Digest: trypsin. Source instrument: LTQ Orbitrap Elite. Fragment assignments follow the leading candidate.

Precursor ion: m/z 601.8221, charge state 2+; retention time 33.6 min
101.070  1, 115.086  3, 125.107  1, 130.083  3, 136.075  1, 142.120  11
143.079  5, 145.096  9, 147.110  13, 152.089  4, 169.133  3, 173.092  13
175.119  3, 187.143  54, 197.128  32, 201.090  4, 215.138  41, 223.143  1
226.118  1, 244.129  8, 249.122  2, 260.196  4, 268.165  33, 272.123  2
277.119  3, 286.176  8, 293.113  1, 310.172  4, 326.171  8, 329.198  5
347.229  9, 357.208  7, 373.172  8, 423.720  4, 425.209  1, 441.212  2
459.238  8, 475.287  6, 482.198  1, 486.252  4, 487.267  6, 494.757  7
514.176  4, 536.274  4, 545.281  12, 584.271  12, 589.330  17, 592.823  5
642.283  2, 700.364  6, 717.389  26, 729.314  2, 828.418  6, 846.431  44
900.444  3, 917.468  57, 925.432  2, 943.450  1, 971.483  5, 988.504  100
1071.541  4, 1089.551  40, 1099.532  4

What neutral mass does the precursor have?
The m/z less the proton mass (1.00728), all multiplied by 2, is 1201.630 Da.

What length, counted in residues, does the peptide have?
Length: 11 residues.

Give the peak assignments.
147.110 [y1]; 260.196 [y2]; 347.229 [y3]; 475.287 [y4]; 589.330 [y5]; 717.389 [y6]; 846.431 [y7]; 423.720 [y7(2+)]; 917.468 [y8]; 459.238 [y8(2+)]; 988.504 [y9]; 494.757 [y9(2+)]; 1089.551 [y10]; 545.281 [y10(2+)]; 215.138 [b2]; 286.176 [b3]; 486.252 [b5]; 943.450 [b9]; 700.364 [y6-NH3]; 828.418 [y7-H2O]; 900.444 [y8-NH3]; 971.483 [y9-NH3]; 1071.541 [y10-H2O]; 536.274 [y10-H2O(2+)]; 197.128 [b2-H2O]; 268.165 [b3-H2O]; 925.432 [b9-H2O]; 187.143 [a2]; 592.823 [prec-H2O(2+)]; 145.096 [int TA-CO]; 173.092 [int TA]; 226.118 [int TAA-H2O]; 244.129 [int TAA]; 272.123 [int AAE]; 373.172 [int TAAE]; 101.070 [immonium Q]

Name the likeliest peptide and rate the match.
ITAAEQNQSIK
Certainty: near certain

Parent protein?
Moesin/ezrin/radixin homolog 1 (HPBE_LOCUS8514, A0A3P7YWN7), residues 537 to 547.

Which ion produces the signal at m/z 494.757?
The m/z 494.757 peak is y9(2+), meaning the last 9 residues (AAEQNQSIK), charge 2+.